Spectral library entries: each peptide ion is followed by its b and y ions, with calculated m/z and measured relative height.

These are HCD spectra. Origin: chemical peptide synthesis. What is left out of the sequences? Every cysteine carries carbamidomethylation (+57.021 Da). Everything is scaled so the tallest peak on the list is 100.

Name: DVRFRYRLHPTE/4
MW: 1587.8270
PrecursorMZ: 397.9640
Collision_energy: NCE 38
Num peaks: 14
148.06 93 y1
215.10 9 b2
249.11 27 y2
331.85 36 b7^3
337.69 12 b5^2
346.16 9 y3
369.55 18 b8^3
415.23 100 b9^3
447.58 9 b10^3
497.27 24 b7^2
518.27 4 b4
553.81 75 b8^2
622.34 18 b9^2
837.44 7 b6

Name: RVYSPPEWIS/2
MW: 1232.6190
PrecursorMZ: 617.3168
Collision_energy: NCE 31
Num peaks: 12
219.13 9 y2
302.17 5 b5^2
350.69 3 b6^2
415.21 2 b7^2
419.24 3 b3
506.27 13 b4
508.25 8 b8^2
564.80 3 b9^2
603.32 1 b5
728.36 4 y6
829.42 100 b7
1015.50 63 b8

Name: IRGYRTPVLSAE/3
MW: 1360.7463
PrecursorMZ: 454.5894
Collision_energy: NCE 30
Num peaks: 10
148.06 73 y1
219.10 19 y2
270.19 3 b2
306.13 2 y3
374.22 4 b6^2
422.74 1 b7^2
472.28 36 b8^2
528.82 42 b9^2
572.34 100 b10^2
607.85 71 b11^2

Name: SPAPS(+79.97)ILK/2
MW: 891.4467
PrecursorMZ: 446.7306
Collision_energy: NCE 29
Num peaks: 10
147.11 83 y1
185.09 100 b2
256.13 42 b3
260.20 21 y2
319.17 23 y5^2
373.28 29 y3
403.21 63 y7^2
637.33 37 y5
708.37 43 y6
805.42 10 y7

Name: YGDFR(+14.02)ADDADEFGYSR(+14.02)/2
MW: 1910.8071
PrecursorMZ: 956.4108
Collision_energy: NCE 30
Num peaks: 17
189.13 5 y1
336.12 3 b3
643.32 7 y5
653.30 1 b5
772.36 16 y6
788.85 100 y13^2
839.37 7 b7
846.37 3 y14^2
887.39 1 y7
954.40 17 b8
958.43 20 y8
1073.45 9 y9
1140.46 12 b10
1188.48 3 y10
1259.52 8 y11
1269.50 3 b11
1473.59 2 b13

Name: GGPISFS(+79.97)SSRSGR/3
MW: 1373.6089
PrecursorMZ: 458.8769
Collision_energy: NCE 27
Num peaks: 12
115.05 3 b2
175.12 6 y1
212.10 29 b3
281.66 12 y5^2
319.17 2 y3
325.19 5 b4
408.67 5 y7^2
412.22 7 b5
482.21 16 y8^2
525.72 100 y9^2
582.26 22 y10^2
630.79 5 y11^2

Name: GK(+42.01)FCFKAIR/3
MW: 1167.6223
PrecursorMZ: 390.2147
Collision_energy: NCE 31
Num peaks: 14
175.12 24 y1
228.13 20 b2
244.17 3 y4^2
288.20 10 y2
317.71 6 y5^2
359.24 53 y3
375.20 4 b3
397.72 67 y6^2
471.25 65 y7^2
487.34 47 y4
556.31 1 y8^2
634.40 100 y5
794.43 31 y6
941.50 2 y7

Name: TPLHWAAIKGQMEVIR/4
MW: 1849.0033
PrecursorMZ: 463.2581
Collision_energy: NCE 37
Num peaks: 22
175.12 39 y1
199.11 4 b2
288.20 16 y2
387.27 38 y3
449.25 4 b4
480.77 29 y8^2
513.61 13 y13^3
516.31 30 y4
537.31 8 y9^2
551.31 4 y14^3
572.83 4 y10^2
608.35 19 y11^2
647.35 37 y5
701.39 13 y12^2
706.37 4 b6
775.41 14 y6
777.40 3 b7
832.43 100 y7
960.53 38 y8
1073.61 10 y9
1144.65 4 y10
1215.69 9 y11

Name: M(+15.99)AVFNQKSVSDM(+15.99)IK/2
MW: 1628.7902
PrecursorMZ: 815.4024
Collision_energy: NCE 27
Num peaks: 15
147.11 25 y1
219.08 50 b2
318.15 100 b3
407.23 25 y3
609.29 38 y5
656.83 50 y11^2
706.37 38 y12^2
707.32 12 b6
708.36 12 y6
795.39 62 y7
923.49 25 y8
1051.55 25 y9
1165.59 38 y10
1223.57 12 b11
1312.66 50 y11

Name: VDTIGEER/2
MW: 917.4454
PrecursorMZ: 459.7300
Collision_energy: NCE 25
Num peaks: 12
175.12 3 y1
215.10 39 b2
302.16 2 y5^2
304.16 9 y2
316.15 23 b3
352.68 9 y6^2
429.23 2 b4
433.20 5 y3
490.23 100 y4
603.31 30 y5
704.36 68 y6
819.38 36 y7

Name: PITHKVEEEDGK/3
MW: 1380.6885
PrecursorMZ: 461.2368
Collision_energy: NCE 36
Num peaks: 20
147.11 22 y1
204.13 100 y2
211.14 18 b2
289.18 9 b5^2
312.19 7 b3
319.16 34 y3
338.71 5 b6^2
403.23 2 b7^2
448.20 22 y4
449.25 6 b4
535.76 28 y9^2
577.25 23 y5
577.35 4 b5
586.28 15 y10^2
589.79 3 b10^2
642.83 5 y11^2
706.29 42 y6
805.36 57 y7
933.45 56 y8
1070.51 2 y9

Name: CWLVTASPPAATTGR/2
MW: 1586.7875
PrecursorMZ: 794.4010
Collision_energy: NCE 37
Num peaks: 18
175.12 12 y1
232.14 6 y2
333.19 3 y3
337.19 5 y7^2
347.12 100 b2
385.71 3 y8^2
434.24 2 y4
460.20 65 b3
505.27 2 y5
559.27 3 b4
576.31 3 y6
673.36 9 y7
770.42 72 y8
857.45 49 y9
928.48 41 y10
1029.53 91 y11
1128.60 41 y12
1241.68 22 y13

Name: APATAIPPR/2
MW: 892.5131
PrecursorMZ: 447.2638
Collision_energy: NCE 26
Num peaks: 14
169.10 46 b2
175.12 8 y1
240.13 24 b3
272.17 4 y2
327.70 2 y6^2
341.18 29 b4
369.22 100 y3
411.75 100 y8^2
482.31 47 y4
525.30 18 b6
553.35 59 y5
654.39 76 y6
725.43 86 y7
822.48 7 y8

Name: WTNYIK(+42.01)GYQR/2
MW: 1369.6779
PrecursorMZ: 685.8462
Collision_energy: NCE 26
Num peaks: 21
175.12 8 y1
288.13 24 b2
303.18 13 y2
347.19 1 y5^2
402.18 14 b3
403.73 5 y6^2
466.24 8 y3
485.26 5 y7^2
523.26 90 y4
542.28 9 y8^2
565.24 20 b4
592.81 6 y9^2
678.32 12 b5
693.37 100 y5
806.45 64 y6
848.43 6 b6
969.52 39 y7
1068.51 2 b8
1083.56 80 y8
1184.61 31 y9
1196.57 4 b9